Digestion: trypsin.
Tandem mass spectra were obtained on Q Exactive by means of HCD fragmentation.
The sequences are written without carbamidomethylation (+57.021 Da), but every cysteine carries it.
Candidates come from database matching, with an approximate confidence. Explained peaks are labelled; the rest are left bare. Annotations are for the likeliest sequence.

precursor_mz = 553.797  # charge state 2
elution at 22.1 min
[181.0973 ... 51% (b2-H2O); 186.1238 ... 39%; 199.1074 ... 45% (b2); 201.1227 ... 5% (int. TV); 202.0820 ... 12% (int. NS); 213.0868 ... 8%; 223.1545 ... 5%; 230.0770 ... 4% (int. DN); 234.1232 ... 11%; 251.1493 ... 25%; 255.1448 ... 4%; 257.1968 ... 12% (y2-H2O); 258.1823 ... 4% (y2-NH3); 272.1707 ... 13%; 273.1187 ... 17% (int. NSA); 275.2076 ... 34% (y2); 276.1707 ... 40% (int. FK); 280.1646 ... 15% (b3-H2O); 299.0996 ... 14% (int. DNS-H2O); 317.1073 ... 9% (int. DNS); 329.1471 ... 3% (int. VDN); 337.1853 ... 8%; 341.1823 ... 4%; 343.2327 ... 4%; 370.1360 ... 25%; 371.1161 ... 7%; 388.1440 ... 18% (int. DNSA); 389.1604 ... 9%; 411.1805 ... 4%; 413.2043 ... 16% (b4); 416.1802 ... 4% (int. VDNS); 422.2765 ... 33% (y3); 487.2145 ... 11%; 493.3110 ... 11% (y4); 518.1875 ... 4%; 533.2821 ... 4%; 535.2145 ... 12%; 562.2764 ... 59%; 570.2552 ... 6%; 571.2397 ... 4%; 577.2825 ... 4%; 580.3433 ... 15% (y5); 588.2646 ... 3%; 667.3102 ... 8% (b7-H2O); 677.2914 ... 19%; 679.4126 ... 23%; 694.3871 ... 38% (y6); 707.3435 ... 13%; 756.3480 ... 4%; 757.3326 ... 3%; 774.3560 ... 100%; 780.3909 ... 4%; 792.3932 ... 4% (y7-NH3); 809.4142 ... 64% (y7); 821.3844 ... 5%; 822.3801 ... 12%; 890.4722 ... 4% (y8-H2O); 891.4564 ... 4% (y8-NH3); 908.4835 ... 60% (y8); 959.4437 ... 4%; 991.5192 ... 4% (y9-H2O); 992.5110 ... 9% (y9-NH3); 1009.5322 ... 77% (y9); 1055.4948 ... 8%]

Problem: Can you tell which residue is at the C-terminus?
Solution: K = lysine.

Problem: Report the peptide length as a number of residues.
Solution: A total of 10 residues.

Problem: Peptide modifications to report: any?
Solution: No.

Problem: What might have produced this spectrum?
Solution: PTVDNSAFKK
Assignment confidence: 99%

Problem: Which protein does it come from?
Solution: Enkurin domain-containing protein (LMXM_24_0100, E9AWK0), residues 104 to 113.